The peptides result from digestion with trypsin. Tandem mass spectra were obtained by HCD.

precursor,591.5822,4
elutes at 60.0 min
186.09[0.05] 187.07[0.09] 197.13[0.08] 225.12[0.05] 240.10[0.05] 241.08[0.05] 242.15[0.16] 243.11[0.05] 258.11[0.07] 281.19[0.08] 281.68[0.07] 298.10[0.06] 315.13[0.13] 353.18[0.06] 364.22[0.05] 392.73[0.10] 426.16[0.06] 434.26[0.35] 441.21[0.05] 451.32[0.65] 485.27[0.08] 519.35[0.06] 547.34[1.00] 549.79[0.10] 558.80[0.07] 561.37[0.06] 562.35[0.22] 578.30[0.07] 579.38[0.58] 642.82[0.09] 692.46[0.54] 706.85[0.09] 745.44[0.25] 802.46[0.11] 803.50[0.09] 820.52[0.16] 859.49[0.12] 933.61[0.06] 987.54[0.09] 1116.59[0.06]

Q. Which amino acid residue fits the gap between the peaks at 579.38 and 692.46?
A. Observed 113.08, residue mass 113.08, matched to leucine or isoleucine (L/I).

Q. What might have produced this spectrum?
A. [+304.2071]-ELPTGGQEGEQLQLQK[+304.2071]
Probability correct: 99%
Competing matches: none close

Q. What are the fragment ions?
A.
m/z 547.34: b2
m/z 451.32: y1
m/z 579.38: y2
m/z 692.46: y3
m/z 434.26: b1
m/z 745.44: b4
m/z 562.35: y2-NH3
m/z 242.15: int. QL
m/z 820.52: y4
m/z 315.13: int. GQE
m/z 859.49: b6
m/z 802.46: b5
m/z 987.54: b7
m/z 187.07: int. EG
m/z 803.50: y4-NH3
m/z 258.11: int. QE
m/z 281.68: y2-NH3++
m/z 933.61: y5
m/z 561.37: y2-H2O
m/z 519.35: a2
m/z 1116.59: b8
m/z 240.10: int. QE-H2O
m/z 243.11: int. GGQ
m/z 186.09: int. GQ
m/z 441.21: int. PTGGQ

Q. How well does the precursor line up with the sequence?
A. Theoretical m/z = 591.5820, thus error = +0.3 ppm.